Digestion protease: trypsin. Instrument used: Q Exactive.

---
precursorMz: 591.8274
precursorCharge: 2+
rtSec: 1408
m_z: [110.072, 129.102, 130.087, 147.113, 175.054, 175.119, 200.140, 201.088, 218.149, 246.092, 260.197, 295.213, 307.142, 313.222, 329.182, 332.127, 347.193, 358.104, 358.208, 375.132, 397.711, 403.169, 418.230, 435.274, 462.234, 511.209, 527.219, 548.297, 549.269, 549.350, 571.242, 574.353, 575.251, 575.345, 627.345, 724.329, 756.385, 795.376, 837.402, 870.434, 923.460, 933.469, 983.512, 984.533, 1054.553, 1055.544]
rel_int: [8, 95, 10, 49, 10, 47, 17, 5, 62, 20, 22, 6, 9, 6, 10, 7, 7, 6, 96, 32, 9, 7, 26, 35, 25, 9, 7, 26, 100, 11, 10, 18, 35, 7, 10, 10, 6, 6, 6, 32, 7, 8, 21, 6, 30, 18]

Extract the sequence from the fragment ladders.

The precursor's neutral mass is 1181.640 Da, given m/z 591.8274 and charge 2+.

Here is the y series, read from the C-terminus and starting from water plus a proton (19.018):
y1 147.113: +128.095 = K
y2 260.197: +113.084 = L/I
y 627.345: +367.148 = a gap, left open
y 756.385: +129.040 = E
y 870.434: +114.049 = N
y 983.512: +113.078 = L/I
y 1054.553: +71.041 = A
End of the y ladder to MH+: 128.09 = K

b series, N-terminal end first, starting from the mass of a proton (1.007):
b2 200.140: +199.133 = perhaps A + K (order unknown)
b3 313.222: +113.082 = L/I
b 923.460: +610.238 = a gap, left open
From the last b ion to the whole peptide (MH+, less water): 241.18 = perhaps K + L/I (order unknown)

Result: KALNE<367.148>LK, incomplete where a mass is shown. Mass does not tell L from I, so L stands for either.

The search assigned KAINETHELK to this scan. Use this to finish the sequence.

- THE: calculated 367.149, observed 367.148
Its calculated mass is 1181.640 Da, and the precursor gives 1181.640.

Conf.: firm, 99%
Peak assignments: y1-18 = 129.102, y1 = 147.113, y7 = 870.434, y9 = 1054.553, b8^2+ = 462.234, y2 = 260.197, y8 = 983.512, b2 = 200.140, b6^2+ = 329.182, y5 = 627.345, y1-17 = 130.087, b7^2+ = 397.711, imm(H) = 110.072, b8 = 923.460, y6 = 756.385, b3 = 313.222, b3-18 = 295.213